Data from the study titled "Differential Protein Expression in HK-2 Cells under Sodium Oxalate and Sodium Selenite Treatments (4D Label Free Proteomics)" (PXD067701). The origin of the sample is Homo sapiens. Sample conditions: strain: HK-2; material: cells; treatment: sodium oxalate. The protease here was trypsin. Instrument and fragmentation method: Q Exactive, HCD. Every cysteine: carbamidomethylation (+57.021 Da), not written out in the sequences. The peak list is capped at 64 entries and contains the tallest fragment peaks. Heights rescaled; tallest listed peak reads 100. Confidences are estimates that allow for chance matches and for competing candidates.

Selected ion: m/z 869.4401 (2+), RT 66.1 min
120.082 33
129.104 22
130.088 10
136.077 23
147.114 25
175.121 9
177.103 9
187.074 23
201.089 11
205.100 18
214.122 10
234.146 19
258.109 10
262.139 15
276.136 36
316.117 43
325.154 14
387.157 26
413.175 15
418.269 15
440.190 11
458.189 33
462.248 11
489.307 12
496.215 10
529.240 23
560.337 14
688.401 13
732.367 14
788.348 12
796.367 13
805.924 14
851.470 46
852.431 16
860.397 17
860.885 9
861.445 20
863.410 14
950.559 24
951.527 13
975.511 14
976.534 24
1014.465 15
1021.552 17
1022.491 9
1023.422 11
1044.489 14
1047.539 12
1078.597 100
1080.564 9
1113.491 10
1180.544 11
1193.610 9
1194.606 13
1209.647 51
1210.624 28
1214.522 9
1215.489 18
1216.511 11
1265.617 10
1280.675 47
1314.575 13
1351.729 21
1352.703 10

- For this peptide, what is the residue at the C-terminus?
  K (lysine).

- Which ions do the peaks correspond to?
    147.11 y_1 +K
  234.15 y_2 +S
  418.27 y_4 +AL
  489.31 y_5 +A
  560.34 y_6 +A
  688.40 y_7 +Q
  851.47 y_8 +Y
  1078.60 y_11 +GAV
  1209.65 y_12 +M
  1280.68 y_13 +A
  1351.73 y_14 +A
  187.07 b_2 +AD
  316.12 b_3 +E
  387.16 b_4 +A
  458.19 b_5 +A
  529.24 b_6 +A
  129.10 y_1-H2O
  130.09 y_1-NH3
  201.09 internal EA
  214.12 internal AAA
  136.08 immonium Y

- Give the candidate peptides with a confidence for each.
  * ADEAAAMGAVYQAAALSK - 0.99

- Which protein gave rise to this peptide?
  Hypoxia up-regulated protein 1 (HYOU1, Q9Y4L1), residues 411 to 428.

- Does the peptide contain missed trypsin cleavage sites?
  None present.

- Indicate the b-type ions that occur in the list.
  b2, b3, b4, b5 and b6.

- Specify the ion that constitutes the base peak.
  The ion observed at m/z 1078.597 is y_11. It represents the last 11 residues (GAVYQAAALSK), charge 1+.